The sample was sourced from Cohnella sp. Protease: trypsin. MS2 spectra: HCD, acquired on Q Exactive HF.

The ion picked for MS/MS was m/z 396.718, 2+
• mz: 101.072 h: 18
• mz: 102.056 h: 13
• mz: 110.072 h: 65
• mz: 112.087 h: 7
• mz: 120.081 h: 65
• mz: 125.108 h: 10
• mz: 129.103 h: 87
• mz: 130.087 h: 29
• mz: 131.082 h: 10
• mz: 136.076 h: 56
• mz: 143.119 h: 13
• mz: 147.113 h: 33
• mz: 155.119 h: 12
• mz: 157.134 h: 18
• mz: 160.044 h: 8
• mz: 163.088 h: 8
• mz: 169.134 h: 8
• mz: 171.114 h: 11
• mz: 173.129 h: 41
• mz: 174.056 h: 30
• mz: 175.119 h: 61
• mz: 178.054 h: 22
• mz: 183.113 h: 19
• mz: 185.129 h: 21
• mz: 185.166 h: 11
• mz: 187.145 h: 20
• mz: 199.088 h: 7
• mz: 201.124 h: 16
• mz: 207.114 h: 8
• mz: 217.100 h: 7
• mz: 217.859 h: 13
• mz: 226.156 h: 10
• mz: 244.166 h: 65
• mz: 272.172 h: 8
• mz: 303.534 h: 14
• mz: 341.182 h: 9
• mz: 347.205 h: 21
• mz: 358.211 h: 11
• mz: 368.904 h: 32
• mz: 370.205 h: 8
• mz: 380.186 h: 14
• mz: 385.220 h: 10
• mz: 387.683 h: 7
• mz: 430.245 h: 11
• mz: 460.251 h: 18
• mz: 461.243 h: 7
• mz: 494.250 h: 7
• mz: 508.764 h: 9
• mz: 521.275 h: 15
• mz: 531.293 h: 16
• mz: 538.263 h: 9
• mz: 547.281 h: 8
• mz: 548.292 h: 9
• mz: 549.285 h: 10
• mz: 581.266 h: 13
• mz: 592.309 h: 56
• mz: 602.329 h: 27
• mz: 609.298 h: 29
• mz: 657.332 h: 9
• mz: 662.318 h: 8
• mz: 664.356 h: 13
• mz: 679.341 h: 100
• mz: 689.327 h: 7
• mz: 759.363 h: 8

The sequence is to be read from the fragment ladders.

The uncharged mass of the precursor at m/z 396.718 (2+) is 791.421 Da.

The y series goes from the C-terminus, and its starting value is water plus a proton (19.018):
y1 147.113: +128.095 = K
y2 244.166: +97.053 = P
y3 358.211: +114.045 = N
y4 521.275: +163.064 = Y
y5 592.309: +71.034 = A
y6 679.341: +87.032 = S
From the last y ion to the whole peptide (MH+): 113.09 = L/I

The matched sequence, LSAYNPK, has a theoretical mass of 791.418 Da. The mass differences alone cannot distinguish L from I.

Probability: 0.99
Identified fragments: y6 679.341, y1-H2O 129.103, y2 244.166, y5 592.309, Imm-Y 136.076, a2 173.129, y1 147.113, y1-NH3 130.087, b2-H2O 183.113, b2 201.124, y4 521.275, y3 358.211, y2-H2O 226.156, y3-NH3 341.182, y6-NH3 662.318